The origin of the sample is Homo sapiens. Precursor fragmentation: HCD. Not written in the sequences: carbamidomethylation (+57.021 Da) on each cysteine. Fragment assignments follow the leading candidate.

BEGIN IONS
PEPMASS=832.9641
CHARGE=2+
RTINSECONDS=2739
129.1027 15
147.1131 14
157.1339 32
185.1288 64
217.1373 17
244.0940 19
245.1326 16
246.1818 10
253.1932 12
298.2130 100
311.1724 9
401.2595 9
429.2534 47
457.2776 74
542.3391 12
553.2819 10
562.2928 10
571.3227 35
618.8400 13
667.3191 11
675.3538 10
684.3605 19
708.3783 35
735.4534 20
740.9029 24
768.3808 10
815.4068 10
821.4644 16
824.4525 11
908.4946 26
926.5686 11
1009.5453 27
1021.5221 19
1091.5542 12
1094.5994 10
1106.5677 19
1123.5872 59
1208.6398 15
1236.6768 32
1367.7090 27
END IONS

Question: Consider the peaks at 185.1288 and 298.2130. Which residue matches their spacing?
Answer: Here the gap is 113.0842, a match for leucine or isoleucine (L/I) with its residue mass of 113.0841.

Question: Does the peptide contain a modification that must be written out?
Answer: No.

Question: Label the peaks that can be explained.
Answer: 129.1027 y1-H2O, 147.1131 y1, 157.1339 a2, 185.1288 b2, 217.1373 int(IM-CO), 245.1326 int(IM), 246.1818 y2, 298.2130 b3, 311.1724 int(PNV), 401.2595 a4, 429.2534 b4, 457.2776 y4, 542.3391 b5, 562.2928 y10++, 571.3227 y5, 618.8400 y11++, 675.3538 y12-H2O++, 684.3605 y12++, 708.3783 y6, 740.9029 y13++, 821.4644 y7, 824.4525 p-NH3++, 908.4946 y8, 1009.5453 y9, 1094.5994 b10, 1106.5677 y10-NH3, 1123.5872 y10, 1208.6398 b11, 1236.6768 y11, 1367.7090 y12

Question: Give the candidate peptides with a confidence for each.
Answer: AIIMLNTSLHNPNVK (prob. 99%)